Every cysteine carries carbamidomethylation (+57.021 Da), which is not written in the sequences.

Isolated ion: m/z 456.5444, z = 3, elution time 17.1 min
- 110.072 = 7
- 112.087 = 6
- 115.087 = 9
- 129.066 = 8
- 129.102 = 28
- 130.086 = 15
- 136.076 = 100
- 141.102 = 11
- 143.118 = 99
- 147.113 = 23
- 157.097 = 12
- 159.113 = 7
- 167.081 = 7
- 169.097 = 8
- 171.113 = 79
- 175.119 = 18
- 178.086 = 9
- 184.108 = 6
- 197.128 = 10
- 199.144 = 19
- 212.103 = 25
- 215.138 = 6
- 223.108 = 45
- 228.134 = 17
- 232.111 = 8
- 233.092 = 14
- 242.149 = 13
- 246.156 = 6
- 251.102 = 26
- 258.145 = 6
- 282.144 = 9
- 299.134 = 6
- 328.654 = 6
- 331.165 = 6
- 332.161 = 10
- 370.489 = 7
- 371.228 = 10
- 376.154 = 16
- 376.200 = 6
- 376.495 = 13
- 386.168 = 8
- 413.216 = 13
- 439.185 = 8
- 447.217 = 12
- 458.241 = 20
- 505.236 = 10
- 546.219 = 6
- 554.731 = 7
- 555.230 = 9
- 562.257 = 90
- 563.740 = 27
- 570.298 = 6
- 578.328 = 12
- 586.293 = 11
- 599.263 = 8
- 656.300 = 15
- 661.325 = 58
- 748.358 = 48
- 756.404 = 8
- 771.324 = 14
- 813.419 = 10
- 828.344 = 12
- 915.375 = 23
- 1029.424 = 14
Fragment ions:
  143.118 a2
  171.113 b2
  129.102 y1-H2O
  563.740 y11 2+
  147.113 y1
  915.375 y9
  130.086 y1-NH3
  656.300 y6
  1029.424 y10
  771.324 y7
  242.149 b3
  413.216 y3
  828.344 y8
  555.230 y11-NH3 2+
  599.263 y12 2+
  386.168 y7 2+
  554.731 y11-H2O 2+
  110.072 imm H
  328.654 y6 2+
  258.145 y2-H2O
  299.134 internal-PNS
Candidates, best first:
- GLAPNSGN(+0.98)GADHEK (99%)
Modifications: deamidation on N8 | Elemental formula: C55H86N18O23 | Explained intensity: 36% | Cleavages seen: 9 of 13 | From protein: CS domain-containing protein (AXG93_4697s1080, A0A176VQ92) | Residues: 177-190

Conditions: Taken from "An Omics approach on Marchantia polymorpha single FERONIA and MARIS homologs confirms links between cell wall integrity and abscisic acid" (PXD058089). Origin (species): Marchantia polymorpha. The sample: run type: fraction series; material: thallus with rhizoids; pooled conditions: Tak-1, Tak-2, Mpfer-1, Mpmri-1; extract: strong cation exchange fractionation; fraction: SCX fraction 6. enzyme=trypsin. Mass spectrometer Q Exactive Plus, fragmentation HCD.